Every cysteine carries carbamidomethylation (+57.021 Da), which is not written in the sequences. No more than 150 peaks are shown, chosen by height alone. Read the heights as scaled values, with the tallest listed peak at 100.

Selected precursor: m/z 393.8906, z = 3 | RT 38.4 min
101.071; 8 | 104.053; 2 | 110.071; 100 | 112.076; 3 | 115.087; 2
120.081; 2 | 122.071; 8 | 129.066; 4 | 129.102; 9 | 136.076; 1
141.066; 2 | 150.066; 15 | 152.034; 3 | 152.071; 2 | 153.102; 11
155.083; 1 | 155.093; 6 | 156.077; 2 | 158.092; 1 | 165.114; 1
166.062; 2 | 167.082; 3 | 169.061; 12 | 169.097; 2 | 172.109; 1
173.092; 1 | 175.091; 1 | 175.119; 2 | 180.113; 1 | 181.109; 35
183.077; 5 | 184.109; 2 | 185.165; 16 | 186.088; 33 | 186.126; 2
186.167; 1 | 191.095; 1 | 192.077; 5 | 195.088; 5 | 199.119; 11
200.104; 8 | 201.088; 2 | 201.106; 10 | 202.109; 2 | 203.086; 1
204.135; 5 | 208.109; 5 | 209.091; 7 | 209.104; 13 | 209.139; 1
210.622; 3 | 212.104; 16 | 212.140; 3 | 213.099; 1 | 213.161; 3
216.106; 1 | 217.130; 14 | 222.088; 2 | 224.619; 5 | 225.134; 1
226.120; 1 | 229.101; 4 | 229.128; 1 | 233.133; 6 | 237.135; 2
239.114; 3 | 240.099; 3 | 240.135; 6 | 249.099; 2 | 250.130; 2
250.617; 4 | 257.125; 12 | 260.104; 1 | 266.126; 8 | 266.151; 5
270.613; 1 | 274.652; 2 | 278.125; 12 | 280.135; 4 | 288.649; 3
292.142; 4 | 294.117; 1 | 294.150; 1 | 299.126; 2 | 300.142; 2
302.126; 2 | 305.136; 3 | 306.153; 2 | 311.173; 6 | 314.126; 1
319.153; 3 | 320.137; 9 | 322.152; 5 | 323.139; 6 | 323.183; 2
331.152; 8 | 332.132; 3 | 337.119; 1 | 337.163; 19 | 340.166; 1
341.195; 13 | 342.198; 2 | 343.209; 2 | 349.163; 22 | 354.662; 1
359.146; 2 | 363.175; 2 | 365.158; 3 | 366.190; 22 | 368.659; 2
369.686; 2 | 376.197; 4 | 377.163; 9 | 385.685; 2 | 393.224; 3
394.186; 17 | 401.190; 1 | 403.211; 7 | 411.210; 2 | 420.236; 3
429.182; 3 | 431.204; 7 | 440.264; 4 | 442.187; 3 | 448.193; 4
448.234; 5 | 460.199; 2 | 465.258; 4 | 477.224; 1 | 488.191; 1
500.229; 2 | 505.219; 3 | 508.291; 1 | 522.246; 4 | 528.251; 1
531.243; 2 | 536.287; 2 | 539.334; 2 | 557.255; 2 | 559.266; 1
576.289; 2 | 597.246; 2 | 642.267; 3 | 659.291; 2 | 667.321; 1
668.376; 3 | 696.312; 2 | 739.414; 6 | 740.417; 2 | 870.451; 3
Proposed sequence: LVPMAEVVHGK, probability 99%
Mods: none | Precursor error: +1.5 ppm | Bonds covered: 8 of 10 | Protein: Apolipoprotein A-IV (APOA4, A0A6J2C0Z8) | Position in protein: 267-277 | Organism: Zalophus californianus | Precursor neutral mass: 1178.650 Da | Residues whose order the peaks leave open: L1-V2, G10-K11
Interpreted peaks: y2 (204.135); y3 (341.195); y4 (440.264); y5 (539.334); y6 (668.376); y7 (739.414); y8 (870.451); b2 (213.161); y1-H2O (129.102); y2-H2O (186.126); y3-H2O (323.183); a2 (185.165); int PMA (300.142); int VVHG (393.224); int PMAE (429.182); int PMAEV (528.251); imm M (104.053); imm H (110.071); a2 isotope (186.167); y3 isotope (342.198); y7 isotope (740.417)

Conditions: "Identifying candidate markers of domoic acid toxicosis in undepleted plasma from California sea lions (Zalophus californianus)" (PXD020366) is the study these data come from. The sample was sourced from Zalophus californianus. Sample details: material: plasma, undepleted. Protein cleavage by trypsin. Run on Orbitrap Fusion Lumos.